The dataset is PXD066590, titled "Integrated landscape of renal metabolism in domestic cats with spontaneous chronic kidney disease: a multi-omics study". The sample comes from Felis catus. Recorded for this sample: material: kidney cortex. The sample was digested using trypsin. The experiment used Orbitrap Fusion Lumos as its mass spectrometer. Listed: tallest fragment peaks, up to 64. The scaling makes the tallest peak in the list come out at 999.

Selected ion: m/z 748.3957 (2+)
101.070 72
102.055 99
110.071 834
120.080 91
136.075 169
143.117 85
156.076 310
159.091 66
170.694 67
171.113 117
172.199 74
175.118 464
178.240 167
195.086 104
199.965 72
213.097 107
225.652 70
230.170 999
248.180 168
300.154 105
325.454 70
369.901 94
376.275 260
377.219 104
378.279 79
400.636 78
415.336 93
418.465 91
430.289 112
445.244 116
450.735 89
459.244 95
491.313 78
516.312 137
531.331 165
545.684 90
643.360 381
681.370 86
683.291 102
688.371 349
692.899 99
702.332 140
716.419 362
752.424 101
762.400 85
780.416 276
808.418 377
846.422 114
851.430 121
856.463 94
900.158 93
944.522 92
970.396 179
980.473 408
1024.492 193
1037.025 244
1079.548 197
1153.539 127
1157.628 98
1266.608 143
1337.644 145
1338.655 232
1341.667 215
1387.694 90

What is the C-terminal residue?
R, that is, arginine.

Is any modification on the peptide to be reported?
Yes, it has a TMT 6/10/11-plex tag on the N-terminus.

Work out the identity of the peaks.
* 175.118 = y1
* 516.312 = y4
* 808.418 = y6
* 1024.492 = y8
* 1153.539 = y9
* 688.371 = b4
* 851.430 = b5
* 980.473 = b6
* 1079.548 = b7
* 102.055 = imm E
* 136.075 = imm Y
* 230.170 = tag ion

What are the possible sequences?
[TMT6plex]-LETDYEVLER, 99%

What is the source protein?
isoleucine--tRNA ligase (IARS1, A0ABI7X2A0), residues 309 to 318.

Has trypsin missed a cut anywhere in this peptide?
Missed sites: 0.

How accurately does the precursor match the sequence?
That is an error of 0.0 ppm, since the calculated m/z is 748.3957.

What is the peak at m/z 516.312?
The peak at m/z 516.312 is y4: the last 4 residues (VLER), charge 1+.